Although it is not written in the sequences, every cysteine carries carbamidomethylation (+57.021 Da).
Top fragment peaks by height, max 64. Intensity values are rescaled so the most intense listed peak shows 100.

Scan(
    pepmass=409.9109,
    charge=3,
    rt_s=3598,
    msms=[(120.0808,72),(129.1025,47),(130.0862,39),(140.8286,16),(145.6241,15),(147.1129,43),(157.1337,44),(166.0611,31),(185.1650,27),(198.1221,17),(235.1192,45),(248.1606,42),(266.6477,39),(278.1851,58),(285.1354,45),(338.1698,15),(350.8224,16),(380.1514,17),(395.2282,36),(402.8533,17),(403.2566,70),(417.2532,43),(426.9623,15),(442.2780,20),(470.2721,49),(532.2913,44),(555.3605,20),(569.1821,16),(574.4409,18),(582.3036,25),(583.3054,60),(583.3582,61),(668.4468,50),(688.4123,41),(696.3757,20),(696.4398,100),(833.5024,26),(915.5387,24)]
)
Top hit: AIRELLHFTK, 99%
PTMs: none | Explained intensity: 59% | Bond coverage: 6 of 9 | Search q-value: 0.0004 | Protein match: Serine/threonine-protein kinase TOR (LOC113507623, A0A7E5WZH8) | Taxon: Trichoplusia ni | Residues whose order the peaks leave open: A1-E4
Annotation:
* 120.0808 = immonium F
* 129.1025 = y1-H2O
* 130.0862 = y1-NH3
* 147.1129 = y1
* 157.1337 = a2
* 248.1606 = y2
* 266.6477 = y4 2+
* 285.1354 = internal-HF
* 395.2282 = y3
* 417.2532 = b7 2+
* 442.2780 = a4
* 470.2721 = b4
* 532.2913 = y4
* 555.3605 = a5
* 583.3582 = b5
* 668.4468 = a6
* 696.4398 = b6
* 833.5024 = b7

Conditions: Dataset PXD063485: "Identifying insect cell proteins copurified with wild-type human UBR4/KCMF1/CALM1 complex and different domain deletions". Organism(s): Trichoplusia ni. Human UBR4/KCMF1/CALM1 E4 ubiquitin ligase complexes (wild type and deletions of the KCMF1 ZZ-DZB domain, the UBR4 BS2 domain or the UBR4 UBL domain) were purified from insect cells. LC-MS identified insect proteins that copurify with the complexes, looking for proteins lost on domain deletion. Digests with three proteases were used to map the native N-termini of the copurified proteins. Each run is a combined search result covering several complex variants. Recorded for this sample: strain: High Five cells; material: purified recombinant human UBR4/KCMF1/CALM1 complex with copurified insect proteins; extract: HisTrap affinity and size-exclusion purification. The peptides come from proteins digested with trypsin. The peptide ions were fragmented by HCD; the mass spectrometer was Orbitrap Exploris 480.